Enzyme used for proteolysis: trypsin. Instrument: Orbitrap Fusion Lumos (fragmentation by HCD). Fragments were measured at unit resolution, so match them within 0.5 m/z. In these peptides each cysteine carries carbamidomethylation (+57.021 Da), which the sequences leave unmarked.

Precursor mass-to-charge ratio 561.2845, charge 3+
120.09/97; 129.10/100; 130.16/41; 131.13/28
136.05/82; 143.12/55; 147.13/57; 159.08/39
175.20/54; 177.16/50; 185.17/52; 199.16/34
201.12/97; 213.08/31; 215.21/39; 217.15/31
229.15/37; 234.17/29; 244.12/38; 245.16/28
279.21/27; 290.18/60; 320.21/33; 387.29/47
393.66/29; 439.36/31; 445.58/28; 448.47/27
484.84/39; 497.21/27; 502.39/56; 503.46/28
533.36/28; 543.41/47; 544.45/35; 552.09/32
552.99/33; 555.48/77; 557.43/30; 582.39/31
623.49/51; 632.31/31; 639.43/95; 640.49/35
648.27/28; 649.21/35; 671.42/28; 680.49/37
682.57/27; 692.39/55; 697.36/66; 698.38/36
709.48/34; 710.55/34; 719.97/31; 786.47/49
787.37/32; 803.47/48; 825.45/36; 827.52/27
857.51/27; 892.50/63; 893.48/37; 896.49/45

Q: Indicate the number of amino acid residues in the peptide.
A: 14 residues in total.

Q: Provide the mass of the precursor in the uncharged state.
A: By the relation M = (m/z − 1.00728) × 3, M is 1680.832 Da.

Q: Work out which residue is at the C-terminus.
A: Arginine, R.

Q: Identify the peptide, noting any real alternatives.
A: (pyro)-QRTNVDQAFHDLVR
Match probability: 98%

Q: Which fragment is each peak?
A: 175.20 is y1, 387.29 is y3, 502.39 is y4, 639.43 is y5, 786.47 is y6, 857.51 is y7, 185.17 is b3^2, 582.39 is b5, 697.36 is b6, 825.45 is b7, 896.49 is b8, 648.27 is b11^2, 555.48 is parent-H2O^3, 120.09 is imm. F, 640.49 is y5 isotope, 698.38 is b6 isotope

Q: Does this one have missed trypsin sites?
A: Yes: after R2 (1 in all).